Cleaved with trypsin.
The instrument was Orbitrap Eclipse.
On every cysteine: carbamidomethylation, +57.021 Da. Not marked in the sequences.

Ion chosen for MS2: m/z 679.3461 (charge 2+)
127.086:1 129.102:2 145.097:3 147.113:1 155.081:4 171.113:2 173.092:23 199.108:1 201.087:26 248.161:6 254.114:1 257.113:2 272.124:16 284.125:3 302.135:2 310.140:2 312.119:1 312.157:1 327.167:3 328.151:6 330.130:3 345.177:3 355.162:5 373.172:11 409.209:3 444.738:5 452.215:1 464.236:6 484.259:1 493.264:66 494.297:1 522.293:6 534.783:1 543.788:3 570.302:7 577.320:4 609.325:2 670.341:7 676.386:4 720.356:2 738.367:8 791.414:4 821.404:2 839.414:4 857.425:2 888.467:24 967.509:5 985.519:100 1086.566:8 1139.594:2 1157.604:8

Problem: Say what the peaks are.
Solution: 147.113 y1+ +K; 248.161 y2+ +T; 464.236 y4+ +SE; 577.320 y5+ +I; 676.386 y6+ +V; 791.414 y7+ +D; 888.467 y8+ +P; 444.738 y8++; 985.519 y9+ +P; 493.264 y9++; 1086.566 y10+ +T; 543.788 y10++; 1157.604 y11+ +A; 201.087 b2+ +AE; 272.124 b3+ +A; 373.172 b4+ +T; 129.102 y1-H2O+; 967.509 y9-H2O+; 484.259 y9-H2O++; 534.783 y10-H2O++; 1139.594 y11-H2O+; 570.302 y11-H2O++; 254.114 b3-H2O+; 355.162 b4-H2O+; 452.215 b5-H2O+; 173.092 a2+; 345.177 a4+; 670.341 prec-H2O++; 171.113 int TP-CO; 199.108 int TP; 284.125 int EAT-H2O; 302.135 int EAT; 310.140 int PPD; 312.157 int PDV; 409.209 int PPDV; 522.293 int PPDVI; 609.325 int PPDVIS

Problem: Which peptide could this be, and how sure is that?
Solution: AEATPPDVISETK
Probability correct: 99%
Lower-ranked matches: -

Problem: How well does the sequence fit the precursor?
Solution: The calculated m/z comes out at 679.3459, for an error of +0.3 ppm.

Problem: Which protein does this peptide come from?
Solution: Rhodanese-like domain-containing protein 4 (KIW84_045442, A0A9D5ARR1, Pisum sativum), residues 404 to 416.